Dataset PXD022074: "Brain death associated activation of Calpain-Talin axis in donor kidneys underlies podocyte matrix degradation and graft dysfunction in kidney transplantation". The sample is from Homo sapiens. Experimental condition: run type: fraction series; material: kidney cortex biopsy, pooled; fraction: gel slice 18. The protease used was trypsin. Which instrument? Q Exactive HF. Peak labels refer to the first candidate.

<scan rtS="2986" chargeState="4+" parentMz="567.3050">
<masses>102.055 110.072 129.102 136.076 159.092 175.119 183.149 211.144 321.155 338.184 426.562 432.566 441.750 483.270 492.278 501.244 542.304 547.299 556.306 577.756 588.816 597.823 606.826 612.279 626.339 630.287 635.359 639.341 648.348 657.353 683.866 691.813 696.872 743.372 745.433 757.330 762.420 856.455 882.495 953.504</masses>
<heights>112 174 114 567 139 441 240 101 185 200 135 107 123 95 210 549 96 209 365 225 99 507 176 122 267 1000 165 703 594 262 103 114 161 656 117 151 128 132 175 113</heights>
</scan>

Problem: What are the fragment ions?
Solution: 175.119 (y1 +R) | 338.184 (y2 +Y) | 501.244 (y3 +Y) | 630.287 (y4 +E) | 743.372 (y5 +I) | 856.455 (y6 +L) | 953.504 (y7 +P) | 745.433 (b6) | 882.495 (b7 +H) | 441.750 (b7++) | 492.278 (b8++ +T) | 556.306 (b9++ +Q) | 606.826 (b10++ +T) | 657.353 (b11++ +T) | 762.420 (b13++ +PL) | 321.155 (y2-NH3) | 612.279 (y4-H2O) | 483.270 (b8-H2O++) | 547.299 (b9-H2O++) | 597.823 (b10-H2O++) | 648.348 (b11-H2O++) | 696.872 (b12-H2O++) | 183.149 (PL-CO internal) | 211.144 (PL internal) | 102.055 (imm. E) | 110.072 (imm. H) | 136.076 (imm. Y)

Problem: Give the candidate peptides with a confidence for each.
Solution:
1) IRLQAYHTQTTPLIEYYR	0.99

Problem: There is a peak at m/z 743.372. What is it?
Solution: The signal at m/z 743.372 is annotated y5: the last 5 residues (IEYYR), charge 1+.

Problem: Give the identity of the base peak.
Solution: The ion y4 gives the peak at m/z 630.287; it corresponds to the last 4 residues (EYYR), charge 1+.